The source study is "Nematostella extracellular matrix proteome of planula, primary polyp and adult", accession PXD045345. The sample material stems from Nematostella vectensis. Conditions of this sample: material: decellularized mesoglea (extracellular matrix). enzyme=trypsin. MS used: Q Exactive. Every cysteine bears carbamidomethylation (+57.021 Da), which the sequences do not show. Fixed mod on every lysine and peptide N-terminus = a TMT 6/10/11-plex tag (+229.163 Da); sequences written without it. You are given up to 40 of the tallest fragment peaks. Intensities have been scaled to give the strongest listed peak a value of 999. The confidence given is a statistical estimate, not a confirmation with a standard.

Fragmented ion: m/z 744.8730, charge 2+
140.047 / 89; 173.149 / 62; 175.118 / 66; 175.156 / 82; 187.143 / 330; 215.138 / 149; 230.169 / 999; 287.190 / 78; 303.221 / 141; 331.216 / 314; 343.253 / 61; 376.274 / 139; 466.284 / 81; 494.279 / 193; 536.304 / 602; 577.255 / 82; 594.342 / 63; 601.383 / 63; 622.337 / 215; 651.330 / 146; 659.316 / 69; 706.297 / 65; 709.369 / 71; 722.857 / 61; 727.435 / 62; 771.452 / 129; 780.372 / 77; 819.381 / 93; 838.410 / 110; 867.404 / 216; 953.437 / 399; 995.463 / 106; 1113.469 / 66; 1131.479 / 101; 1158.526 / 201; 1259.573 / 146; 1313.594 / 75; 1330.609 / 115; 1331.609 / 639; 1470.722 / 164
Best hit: TYQSEDCK
Assignment confidence: 0.99
PTMs: only the fixed ones; Molecular formula: C57[13C]8H103N13[15N]2O22S; Calculated monoisotopic mass: 1487.7332 Da; Precursor error: -1.2 ppm; Precursor neutral mass: 1487.731 Da; Order not fixed by the main ion series: none
Assignments:
230.169 → whole tag
303.221 → a1
331.216 → b1
376.274 → y1
466.284 → a2
494.279 → b2
536.304 → y2
594.342 → a3
622.337 → b3
651.330 → y3
709.369 → b4
780.372 → y4
838.410 → b5
867.404 → y5
953.437 → b6
995.463 → y6
1113.469 → b7
1158.526 → y7